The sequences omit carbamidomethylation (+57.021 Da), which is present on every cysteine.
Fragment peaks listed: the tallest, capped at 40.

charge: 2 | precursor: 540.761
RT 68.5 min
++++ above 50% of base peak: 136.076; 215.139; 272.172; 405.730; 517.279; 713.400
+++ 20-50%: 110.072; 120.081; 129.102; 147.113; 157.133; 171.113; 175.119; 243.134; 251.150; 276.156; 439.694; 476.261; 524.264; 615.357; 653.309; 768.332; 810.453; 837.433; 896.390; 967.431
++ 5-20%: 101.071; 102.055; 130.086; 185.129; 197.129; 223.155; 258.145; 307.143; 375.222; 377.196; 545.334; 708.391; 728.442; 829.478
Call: LAQDEFAMR
P(correct): 0.99
Modifications: none
Elemental formula: C46H73N13O15S
Intensity explained: 25%
What each peak is:
- 101.07: immonium Q
- 102.06: immonium E
- 120.08: immonium F
- 157.13: a2
- 175.12: y1
- 185.13: b2
- 377.20: y3
- 439.69: y7-H2O(2+)
- 524.26: y4
- 653.31: y5
- 768.33: y6
- 896.39: y7
- 967.43: y8

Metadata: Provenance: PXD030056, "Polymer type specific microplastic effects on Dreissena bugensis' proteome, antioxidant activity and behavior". Organism: Dreissena rostriformis bugensis. Recorded for this sample: material: digestive gland. Proteolysis: trypsin. MS/MS acquired on Q Exactive HF-X.